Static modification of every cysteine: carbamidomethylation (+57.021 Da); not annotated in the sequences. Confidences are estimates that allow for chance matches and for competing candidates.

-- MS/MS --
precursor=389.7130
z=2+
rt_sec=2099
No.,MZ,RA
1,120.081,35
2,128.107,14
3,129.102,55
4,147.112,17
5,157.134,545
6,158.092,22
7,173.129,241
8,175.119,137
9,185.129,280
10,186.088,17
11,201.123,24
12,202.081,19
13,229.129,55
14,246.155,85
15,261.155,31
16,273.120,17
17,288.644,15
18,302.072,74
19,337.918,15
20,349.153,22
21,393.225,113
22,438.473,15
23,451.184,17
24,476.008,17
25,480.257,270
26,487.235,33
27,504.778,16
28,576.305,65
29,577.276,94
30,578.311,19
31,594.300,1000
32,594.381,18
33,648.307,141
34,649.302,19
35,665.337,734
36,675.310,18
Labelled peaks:
175.119,y1 +R
246.155,y2 +A
393.225,y3 +F
480.257,y4 +S
594.300,y5 +N
665.337,y6 +A
185.129,b2 +LA
158.092,y1-NH3
229.129,y2-NH3
577.276,y5-NH3
648.307,y6-NH3
157.134,a2
186.088,int AN
202.081,int NS
273.120,int ANS
349.153,int NSF
120.081,imm F
Likeliest peptide: LANSFAR, probability 99%
Theoretical neutral mass: 777.4133 Da
Mass error: -2.4 ppm
Share of listed intensity explained: 83%
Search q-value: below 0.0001
Protein: ATP synthase subunit delta (atpH, A0A3S6QPJ5)
Residues: 127-133
Organism: Liquorilactobacillus hordei
Neutral mass: 777.411 Da

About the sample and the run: Recorded for this sample: organism: Liquorilactobacillus hordei; strain: TMW 1.1822; material: whole culture cells; treatment: none (single culture); time: 10 hour; medium: water kefir medium. Protein digestion was performed with trypsin. The peptide ions were fragmented by HCD; the mass spectrometer was Q Exactive HF.